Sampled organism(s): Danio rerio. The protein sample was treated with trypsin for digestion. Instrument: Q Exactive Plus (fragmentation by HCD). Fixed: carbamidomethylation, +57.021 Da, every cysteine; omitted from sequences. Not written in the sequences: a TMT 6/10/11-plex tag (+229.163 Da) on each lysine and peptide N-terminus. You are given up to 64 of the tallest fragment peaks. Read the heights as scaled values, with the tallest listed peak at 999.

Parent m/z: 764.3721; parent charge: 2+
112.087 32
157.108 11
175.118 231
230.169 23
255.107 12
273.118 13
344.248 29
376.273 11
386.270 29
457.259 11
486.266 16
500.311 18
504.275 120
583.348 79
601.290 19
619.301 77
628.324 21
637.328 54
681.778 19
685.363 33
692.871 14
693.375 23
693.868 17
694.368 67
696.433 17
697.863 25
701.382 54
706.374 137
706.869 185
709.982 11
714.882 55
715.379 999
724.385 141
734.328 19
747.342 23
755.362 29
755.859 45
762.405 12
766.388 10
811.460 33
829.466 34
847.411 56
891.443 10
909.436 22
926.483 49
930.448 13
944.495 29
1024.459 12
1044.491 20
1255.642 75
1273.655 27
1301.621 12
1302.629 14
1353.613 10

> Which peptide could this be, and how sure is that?
RNT(ph)LDDTLDR (high, 99%)

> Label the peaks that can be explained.
R-17 immonium 112.087
y1-18 157.108
y1 175.118
whole tag 230.169
y2-17 273.118
b1 386.270
y4-18 486.266
b2 500.311
y4 504.275
b3-98 583.348
y5-18 601.290
y5 619.301
b9-98^2+ 628.324
b4-98 696.433
precursor-98^2+ 715.379
y6 734.328
precursor-18^2+ 755.362
precursor-17^2+ 755.859
b5-98 811.460
y7 847.411
b5 909.436
b6-98 926.483
y8-98 930.448
b6 1024.459
y9-98 1044.491
b9-98 1255.642
b9 1353.613

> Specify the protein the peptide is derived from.
Catenin delta-1 isoform X1 (ctnnd1, A0A8M9Q686), residues 896 to 905.

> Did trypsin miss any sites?
1 in total, after R1.

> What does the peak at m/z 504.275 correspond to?
m/z 504.275 is y4: the last 4 residues (TLDR), charge 1+.